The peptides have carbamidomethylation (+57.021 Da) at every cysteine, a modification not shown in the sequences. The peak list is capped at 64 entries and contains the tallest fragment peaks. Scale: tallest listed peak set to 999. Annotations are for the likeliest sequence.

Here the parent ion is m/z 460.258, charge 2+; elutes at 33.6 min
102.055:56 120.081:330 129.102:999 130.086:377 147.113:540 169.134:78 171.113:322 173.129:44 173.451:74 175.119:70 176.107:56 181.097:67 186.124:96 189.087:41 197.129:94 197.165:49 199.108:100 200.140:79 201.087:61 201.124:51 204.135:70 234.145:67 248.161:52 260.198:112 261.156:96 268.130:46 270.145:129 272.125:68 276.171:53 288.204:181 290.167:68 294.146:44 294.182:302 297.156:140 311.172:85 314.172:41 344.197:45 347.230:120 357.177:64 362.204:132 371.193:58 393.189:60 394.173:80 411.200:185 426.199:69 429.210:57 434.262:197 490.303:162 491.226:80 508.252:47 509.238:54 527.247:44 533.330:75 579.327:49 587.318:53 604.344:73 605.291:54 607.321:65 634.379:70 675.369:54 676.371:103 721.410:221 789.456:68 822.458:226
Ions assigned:
ion	m/z
y1	147.113
y2	260.198
y3	347.230
y4	434.262
y5	533.330
y6	634.379
y7	721.410
y8	822.458
b2	199.108
y1-H2O	129.102
y1-NH3	130.086
b2-H2O	181.097
b3-H2O	268.130
a2	171.113
Leading candidate: PTSTVSSIK - near certain
Formula: C39H70N10O15; Theoretical neutral mass: 918.5022 Da; Protein: Chaperone protein DnaK (dnaK, Q8RH05); Position in protein: 62-70; Taxon: Fusobacterium nucleatum; Termini: one end was not made by the enzyme

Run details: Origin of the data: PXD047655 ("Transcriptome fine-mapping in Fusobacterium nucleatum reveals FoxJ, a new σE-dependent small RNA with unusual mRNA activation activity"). Organism(s): Fusobacterium nucleatum subsp. nucleatum ATCC 23726. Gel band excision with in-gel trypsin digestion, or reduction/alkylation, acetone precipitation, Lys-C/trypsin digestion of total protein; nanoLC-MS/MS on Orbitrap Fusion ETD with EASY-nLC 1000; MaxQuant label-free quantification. Sample conditions: strain: ATCC 23726; material: cells; genome: NZ_CP028109.1. The enzyme used for digestion was trypsin. Spectra were acquired by HCD fragmentation; the instrument was Orbitrap Fusion.